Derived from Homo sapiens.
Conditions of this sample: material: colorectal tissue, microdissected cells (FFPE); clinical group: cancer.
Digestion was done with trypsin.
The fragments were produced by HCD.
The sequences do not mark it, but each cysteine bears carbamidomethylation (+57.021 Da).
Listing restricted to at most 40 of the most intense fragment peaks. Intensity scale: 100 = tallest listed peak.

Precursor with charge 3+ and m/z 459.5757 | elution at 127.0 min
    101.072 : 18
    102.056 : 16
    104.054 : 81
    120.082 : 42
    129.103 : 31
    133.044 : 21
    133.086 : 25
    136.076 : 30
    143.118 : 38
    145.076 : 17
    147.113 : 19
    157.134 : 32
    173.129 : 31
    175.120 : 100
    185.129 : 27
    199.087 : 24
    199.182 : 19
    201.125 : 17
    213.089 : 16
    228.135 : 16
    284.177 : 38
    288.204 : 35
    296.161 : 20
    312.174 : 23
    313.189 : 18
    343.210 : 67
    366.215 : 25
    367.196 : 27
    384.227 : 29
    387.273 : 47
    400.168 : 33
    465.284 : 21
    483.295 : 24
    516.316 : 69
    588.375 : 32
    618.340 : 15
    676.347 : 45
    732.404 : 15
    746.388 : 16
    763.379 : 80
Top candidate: QALAVMSCEVLR [secure]
Modifications: only the fixed ones
Chemical formula: C57H101N17O18S2
Backbone bonds with an ion: 9 of 11
Protein: Coronin-7 (CORO7, P57737)
Position in protein: 318-329
Residues whose order the peaks leave open: Q1-L3
What each peak is:
    101.072 : 18 a1+
    102.056 : 16 E immonium
    104.054 : 81 M immonium
    120.082 : 42 n/a
    129.103 : 31 n/a
    133.044 : 21 C(cam) immonium
    133.086 : 25 n/a
    136.076 : 30 n/a
    143.118 : 38 n/a
    145.076 : 17 n/a
    147.113 : 19 n/a
    157.134 : 32 AL-CO internal
    173.129 : 31 n/a
    175.120 : 100 y1+
    185.129 : 27 AL internal
    199.087 : 24 n/a
    199.182 : 19 n/a
    201.125 : 17 n/a
    213.089 : 16 n/a
    228.135 : 16 n/a
    284.177 : 38 n/a
    288.204 : 35 y2+
    296.161 : 20 b3-NH3+
    312.174 : 23 n/a
    313.189 : 18 b3+
    343.210 : 67 n/a
    366.215 : 25 b4-H2O+
    367.196 : 27 b4-NH3+
    384.227 : 29 b4+
    387.273 : 47 y3+
    400.168 : 33 n/a
    465.284 : 21 b5-H2O+
    483.295 : 24 b5+
    516.316 : 69 y4+
    588.375 : 32 n/a
    618.340 : 15 n/a
    676.347 : 45 y5+
    732.404 : 15 n/a
    746.388 : 16 n/a
    763.379 : 80 y6+